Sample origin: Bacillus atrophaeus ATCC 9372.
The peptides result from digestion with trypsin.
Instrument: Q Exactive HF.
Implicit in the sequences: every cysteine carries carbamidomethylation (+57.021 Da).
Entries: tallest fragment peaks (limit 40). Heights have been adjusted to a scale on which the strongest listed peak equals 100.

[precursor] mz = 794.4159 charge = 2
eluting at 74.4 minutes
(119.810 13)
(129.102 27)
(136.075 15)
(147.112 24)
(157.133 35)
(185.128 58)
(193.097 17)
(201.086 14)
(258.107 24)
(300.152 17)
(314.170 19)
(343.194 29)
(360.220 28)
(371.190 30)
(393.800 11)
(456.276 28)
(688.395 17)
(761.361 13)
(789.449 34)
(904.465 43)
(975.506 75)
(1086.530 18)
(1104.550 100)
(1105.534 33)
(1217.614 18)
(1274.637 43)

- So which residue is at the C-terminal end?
  Lysine, K.

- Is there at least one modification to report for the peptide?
  None to report.

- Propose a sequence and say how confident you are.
  1. IAEGLEADTSQINVK (firm, 99%)

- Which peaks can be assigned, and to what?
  {"129.102": "y1-H2O", "147.112": "y1", "157.133": "a2", "185.128": "b2", "201.086": "int AE", "258.107": "int AEG", "300.152": "int EGL", "314.170": "b3", "343.194": "y3-NH3", "360.220": "y3", "371.190": "b4", "456.276": "y4-NH3", "688.395": "y6", "789.449": "y7", "904.465": "y8", "975.506": "y9", "1086.530": "y10-H2O", "1104.550": "y10", "1217.614": "y11", "1274.637": "y12"}

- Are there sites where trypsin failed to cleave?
  None.